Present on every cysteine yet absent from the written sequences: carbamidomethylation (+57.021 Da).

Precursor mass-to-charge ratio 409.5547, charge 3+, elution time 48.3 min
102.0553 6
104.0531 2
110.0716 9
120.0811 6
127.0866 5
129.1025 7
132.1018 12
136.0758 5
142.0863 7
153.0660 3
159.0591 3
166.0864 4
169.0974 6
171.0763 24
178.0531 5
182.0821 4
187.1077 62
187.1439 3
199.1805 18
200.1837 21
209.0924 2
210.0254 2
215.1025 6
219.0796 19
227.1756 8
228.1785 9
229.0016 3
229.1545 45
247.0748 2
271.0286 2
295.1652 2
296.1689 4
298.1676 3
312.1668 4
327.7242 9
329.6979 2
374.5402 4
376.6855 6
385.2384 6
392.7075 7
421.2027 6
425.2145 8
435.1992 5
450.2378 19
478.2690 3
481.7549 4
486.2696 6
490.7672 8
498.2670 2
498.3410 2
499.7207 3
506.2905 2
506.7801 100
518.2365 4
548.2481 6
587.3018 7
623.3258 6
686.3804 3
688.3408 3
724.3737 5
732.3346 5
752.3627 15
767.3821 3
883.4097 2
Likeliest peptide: DVGGQ(deam)DRIRPL
Probability: 98%
Intensity explained: 42%; Cleavages seen: 7 of 10; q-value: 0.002; Protein: ADP-ribosylation factor 4 (ARF4, P18085)
Explained peaks:
  132.1018 y1
  187.1077 a2
  215.1025 b2
  229.1545 y2
  327.7242 y5²⁺
  385.2384 y6²⁺
  478.2690 y8²⁺
  498.2670 y9-NH3²⁺
  498.3410 y4
  506.7801 y9²⁺

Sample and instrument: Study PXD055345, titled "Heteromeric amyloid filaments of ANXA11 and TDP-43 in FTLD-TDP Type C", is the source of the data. The specimen is from Homo sapiens. Sample details: material: prefrontal cortex, sarkosyl-insoluble filament extract; clinical group: FTLD-TDP type C; extract: sarkosyl-insoluble, chymotrypsin digest; fraction: 1. The peptides result from digestion with chymotrypsin. MS/MS on Q Exactive Plus, fragmentation by HCD.